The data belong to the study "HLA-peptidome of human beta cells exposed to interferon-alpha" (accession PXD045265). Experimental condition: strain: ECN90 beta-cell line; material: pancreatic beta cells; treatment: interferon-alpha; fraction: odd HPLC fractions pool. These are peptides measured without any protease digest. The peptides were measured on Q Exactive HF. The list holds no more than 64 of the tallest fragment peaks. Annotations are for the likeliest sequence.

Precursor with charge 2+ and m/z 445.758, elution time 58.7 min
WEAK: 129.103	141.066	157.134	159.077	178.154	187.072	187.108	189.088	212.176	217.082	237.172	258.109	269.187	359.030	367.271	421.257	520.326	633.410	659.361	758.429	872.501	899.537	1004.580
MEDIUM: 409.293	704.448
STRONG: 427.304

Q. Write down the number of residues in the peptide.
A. A total of 8 residues.

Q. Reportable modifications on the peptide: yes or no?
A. Nope.

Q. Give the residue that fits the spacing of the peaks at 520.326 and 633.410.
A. Gap 113.084: leucine or isoleucine (L/I), residue mass 113.084.

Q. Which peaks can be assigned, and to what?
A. 421.257 -> y3, 520.326 -> y4, 633.410 -> y5, 704.448 -> y6, 187.072 -> b2, 258.109 -> b3, 159.077 -> a2

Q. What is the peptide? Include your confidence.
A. GEALVRFV
Probability correct: 99%

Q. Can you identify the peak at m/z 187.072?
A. m/z 187.072: b2, the first 2 residues (GE), charge 1+.

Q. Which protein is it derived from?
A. Epithelial splicing regulatory protein 1 (ESRP1, Q6NXG1), residues 267 to 274.

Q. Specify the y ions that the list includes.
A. y3, y4, y5 and y6.